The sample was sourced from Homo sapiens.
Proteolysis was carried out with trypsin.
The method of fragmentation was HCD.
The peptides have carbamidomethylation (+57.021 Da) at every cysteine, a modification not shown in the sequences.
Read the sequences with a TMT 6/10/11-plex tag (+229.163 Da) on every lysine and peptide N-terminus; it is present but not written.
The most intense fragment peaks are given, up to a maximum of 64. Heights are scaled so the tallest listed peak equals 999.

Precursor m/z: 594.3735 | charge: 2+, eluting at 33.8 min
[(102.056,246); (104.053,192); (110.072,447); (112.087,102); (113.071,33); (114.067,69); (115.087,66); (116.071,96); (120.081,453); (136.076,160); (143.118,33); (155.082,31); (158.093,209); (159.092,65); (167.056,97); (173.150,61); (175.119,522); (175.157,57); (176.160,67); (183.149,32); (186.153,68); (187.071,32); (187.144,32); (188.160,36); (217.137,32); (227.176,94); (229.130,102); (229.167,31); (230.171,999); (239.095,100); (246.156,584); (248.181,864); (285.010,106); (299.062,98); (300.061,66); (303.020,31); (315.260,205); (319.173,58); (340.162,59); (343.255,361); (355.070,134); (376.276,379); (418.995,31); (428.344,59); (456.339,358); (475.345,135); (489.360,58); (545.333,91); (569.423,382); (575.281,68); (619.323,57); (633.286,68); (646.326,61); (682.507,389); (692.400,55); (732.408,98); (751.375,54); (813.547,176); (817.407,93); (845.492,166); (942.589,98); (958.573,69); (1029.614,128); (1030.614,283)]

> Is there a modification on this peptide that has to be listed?
No modification to report.

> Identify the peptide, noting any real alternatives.
LLILMEAR
Confidence: confident, 99%

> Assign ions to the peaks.
230.171	whole tag
246.156	y2
175.119	y1
682.507	b4
569.423	b3
343.255	b1
456.339	b2
102.056	immonium E
158.093	y1-17
315.260	a1
104.053	immonium M
813.547	b5
845.492	y7
112.087	immonium R-17
229.130	y2-17
732.408	y6
942.589	b6
428.344	a2
619.323	y5

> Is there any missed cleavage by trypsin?
No site was missed.